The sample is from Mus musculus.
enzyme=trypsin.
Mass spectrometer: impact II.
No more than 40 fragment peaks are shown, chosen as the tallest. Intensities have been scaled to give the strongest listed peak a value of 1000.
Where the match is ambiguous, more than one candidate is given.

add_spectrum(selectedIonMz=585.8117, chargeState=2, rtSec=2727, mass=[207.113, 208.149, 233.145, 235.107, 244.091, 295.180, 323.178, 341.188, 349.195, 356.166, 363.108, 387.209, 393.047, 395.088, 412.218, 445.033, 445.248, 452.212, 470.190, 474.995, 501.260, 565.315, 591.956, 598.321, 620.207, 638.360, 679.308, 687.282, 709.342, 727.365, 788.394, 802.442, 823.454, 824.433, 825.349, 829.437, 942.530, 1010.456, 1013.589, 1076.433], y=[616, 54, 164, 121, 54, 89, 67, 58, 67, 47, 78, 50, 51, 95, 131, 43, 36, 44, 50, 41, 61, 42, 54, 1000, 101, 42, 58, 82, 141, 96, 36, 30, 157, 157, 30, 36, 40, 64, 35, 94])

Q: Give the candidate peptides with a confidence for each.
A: SFLPQPPQEK
ID confidence: firm
Alternatives: none close

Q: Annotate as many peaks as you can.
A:
m/z 207.113: a2
m/z 235.107: b2
m/z 412.218: y7++
m/z 445.248: b4
m/z 452.212: int PPQE
m/z 501.260: y4
m/z 598.321: y5
m/z 709.342: y6-NH3